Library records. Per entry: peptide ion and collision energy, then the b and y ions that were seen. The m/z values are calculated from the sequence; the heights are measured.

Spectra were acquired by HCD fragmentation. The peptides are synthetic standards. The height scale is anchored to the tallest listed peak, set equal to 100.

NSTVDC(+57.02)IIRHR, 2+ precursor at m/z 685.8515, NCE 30
175.119,53 [y1]
202.082,8 [b2]
312.178,13 [y2]
427.743,100 [y6^2]
485.256,3 [y7^2]
585.314,3 [y9^2]
628.830,3 [y10^2]
854.478,3 [y6]
969.505,3 [y7]
1059.525,13 [b9]
1196.584,34 [b10]

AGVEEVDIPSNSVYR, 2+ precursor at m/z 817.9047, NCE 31
175.119,18 [y1]
228.134,17 [b3]
357.177,8 [b4]
486.219,13 [b5]
585.288,8 [b6]
700.315,16 [b7]
725.358,7 [y6]
822.410,100 [y7]
935.495,17 [y8]
1050.521,45 [y9]
1149.590,13 [y10]
1278.632,16 [y11]

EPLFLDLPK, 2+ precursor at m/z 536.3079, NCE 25
147.113,4 [y1]
227.103,2 [b2]
244.166,39 [y2]
293.184,1 [y5^2]
340.187,1 [b3]
357.250,14 [y3]
366.718,4 [y6^2]
423.260,27 [y7^2]
471.787,10 [y8^2]
472.277,57 [y4]
487.255,1 [b4]
585.361,100 [y5]
600.339,1 [b5]
715.366,1 [b6]
732.429,52 [y6]
828.450,1 [b7]
845.513,28 [y7]
942.566,1 [y8]

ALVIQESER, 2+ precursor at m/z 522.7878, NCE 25
175.119,4 [y1]
185.128,73 [b2]
284.197,66 [b3]
304.162,3 [y2]
324.651,9 [y5^2]
381.193,18 [y6^2]
391.194,11 [y3]
397.281,12 [b4]
430.727,24 [y7^2]
487.269,4 [y8^2]
520.236,32 [y4]
525.340,3 [b5]
648.295,89 [y5]
654.382,2 [b6]
741.414,1 [b7]
761.379,100 [y6]
860.447,55 [y7]
973.531,1 [y8]

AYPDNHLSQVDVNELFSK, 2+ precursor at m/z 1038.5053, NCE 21
234.145,4 [y2]
381.213,2 [y3]
494.297,3 [y4]
698.289,5 [b6]
737.383,5 [y6]
811.373,10 [b7]
815.415,14 [y14^2]
836.451,4 [y7]
921.455,100 [y16^2]
921.936,56 [b16^2]
951.478,9 [y8]
965.453,3 [b17^2]
1002.987,5 [y17^2]
1026.464,5 [b9]
1050.547,4 [y9]
1125.532,7 [b10]
1178.605,3 [y10]
1240.559,6 [b11]
1265.637,10 [y11]
1339.628,5 [b12]
1378.721,5 [y12]
1582.713,3 [b14]
1695.797,5 [b15]

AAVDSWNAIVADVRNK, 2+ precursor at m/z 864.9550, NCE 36
143.081,12 [b2]
147.113,11 [y1]
242.150,10 [b3]
261.156,4 [y2]
417.257,9 [y3]
444.209,5 [b5]
516.325,100 [y4]
631.352,15 [y5]
702.389,29 [y6]
801.458,57 [y7]
815.368,5 [b8]
914.542,38 [y8]
1099.622,41 [y10]
1285.701,15 [y11]
1372.733,10 [y12]
1487.760,4 [y13]

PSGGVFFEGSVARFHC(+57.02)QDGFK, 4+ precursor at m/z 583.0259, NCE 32
147.113,21 [y1]
185.092,10 [b2]
242.114,3 [b3]
294.181,4 [y2]
299.135,15 [b4]
351.203,22 [y3]
398.203,38 [b5]
446.193,4 [y7^2]
466.230,6 [y4]
484.566,3 [y12^3]
503.574,3 [y13^3]
545.272,50 [b6]
594.288,4 [y5]
633.296,15 [y10^2]
682.830,13 [y11^2]
692.340,17 [b7]
726.346,20 [y12^2]
754.319,9 [y6]
754.857,100 [y13^2]
819.378,45 [y14^2]
892.912,22 [y15^2]
966.446,17 [y16^2]

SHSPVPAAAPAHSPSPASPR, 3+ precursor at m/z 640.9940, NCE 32
175.119,1 [y1]
225.098,100 [b2]
272.172,2 [y2]
312.130,46 [b3]
359.204,2 [y3]
374.193,2 [b8^2]
458.238,2 [b10^2]
468.238,9 [y9^2]
508.251,6 [b5]
527.294,4 [y5]
552.283,19 [y11^2]
562.286,4 [b12^2]
587.802,8 [y12^2]
605.802,5 [b13^2]
614.326,4 [y6]
623.320,7 [y13^2]
658.839,2 [y14^2]
707.365,88 [y15^2]
711.378,51 [y7]
747.378,5 [b8]
756.900,6 [y16^2]
798.410,26 [y8]
805.426,25 [y17^2]
818.416,9 [b9]
848.942,23 [y18^2]
935.469,10 [y9]
986.505,7 [b11]
1006.506,5 [y10]
1103.559,32 [y11]
1174.596,6 [y12]
1245.633,4 [y13]
1413.723,15 [y15]

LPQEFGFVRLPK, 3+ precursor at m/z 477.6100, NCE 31
147.113,17 [y1]
211.144,20 [b2]
244.166,21 [y2]
380.247,3 [y6^2]
408.758,8 [y7^2]
468.245,5 [b4]
482.292,19 [y8^2]
513.351,9 [y4]
537.790,38 [b9^2]
546.814,38 [y9^2]
594.332,7 [b10^2]
610.843,59 [y10^2]
612.419,17 [y5]
642.859,5 [b11^2]
659.369,100 [y11^2]
759.488,7 [y6]
816.509,24 [y7]
963.577,19 [y8]
1092.620,13 [y9]

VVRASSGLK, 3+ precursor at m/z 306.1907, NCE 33
147.113,100 [y1]
260.197,15 [y2]
317.218,8 [y3]
359.714,6 [y7^2]
404.250,8 [y4]
409.248,31 [y8^2]
562.320,11 [y6]